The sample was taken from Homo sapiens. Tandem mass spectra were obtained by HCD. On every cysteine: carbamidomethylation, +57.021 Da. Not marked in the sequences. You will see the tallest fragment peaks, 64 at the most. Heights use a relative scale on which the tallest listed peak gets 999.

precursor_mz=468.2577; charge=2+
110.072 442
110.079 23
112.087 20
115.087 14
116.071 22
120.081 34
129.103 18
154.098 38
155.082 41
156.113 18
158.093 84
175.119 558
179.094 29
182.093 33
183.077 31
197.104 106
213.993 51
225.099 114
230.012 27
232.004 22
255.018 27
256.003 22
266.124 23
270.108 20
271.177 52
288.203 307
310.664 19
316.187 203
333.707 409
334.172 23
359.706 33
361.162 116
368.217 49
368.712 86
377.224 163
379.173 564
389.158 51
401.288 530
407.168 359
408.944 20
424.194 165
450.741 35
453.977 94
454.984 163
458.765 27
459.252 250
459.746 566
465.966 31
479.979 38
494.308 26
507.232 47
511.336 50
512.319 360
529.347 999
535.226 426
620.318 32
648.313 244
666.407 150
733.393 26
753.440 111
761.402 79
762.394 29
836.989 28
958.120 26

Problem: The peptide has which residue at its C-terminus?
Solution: Arginine (R)

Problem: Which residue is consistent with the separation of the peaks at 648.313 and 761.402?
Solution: It works out to 113.089, which fits leucine or isoleucine (L/I) (residue mass 113.084).

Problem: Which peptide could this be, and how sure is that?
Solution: (pyro)-QASHQLLR (near certain, 99%)

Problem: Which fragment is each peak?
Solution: 529.347 -> y4, 459.746 -> prec-NH3²⁺, 379.173 -> a4, 175.119 -> y1, 401.288 -> y3, 110.072 -> immonium H, 535.226 -> b5, 333.707 -> y5²⁺, 512.319 -> y4-NH3, 407.168 -> b4, 288.203 -> y2, 459.252 -> prec-H2O²⁺, 648.313 -> b6, 424.194 -> int ASHQ, 377.224 -> y6²⁺, 666.407 -> y5, 225.099 -> int SH, 753.440 -> y6, 197.104 -> int SH-CO, 368.712 -> y6-NH3²⁺, 158.093 -> y1-NH3, 761.402 -> b7, 271.177 -> y2-NH3, 389.158 -> b4-H2O, 511.336 -> y4-H2O, 368.217 -> y6-H2O²⁺, 507.232 -> a5, 155.082 -> a2, 620.318 -> a6, 183.077 -> b2, 266.124 -> int HQ, 112.087 -> immonium R-NH3, 270.108 -> b3

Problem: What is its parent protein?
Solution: Uroporphyrinogen decarboxylase (UROD, P06132), residues 186 to 193.

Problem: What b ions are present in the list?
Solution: b2, b3, b4, b5, b6 and b7.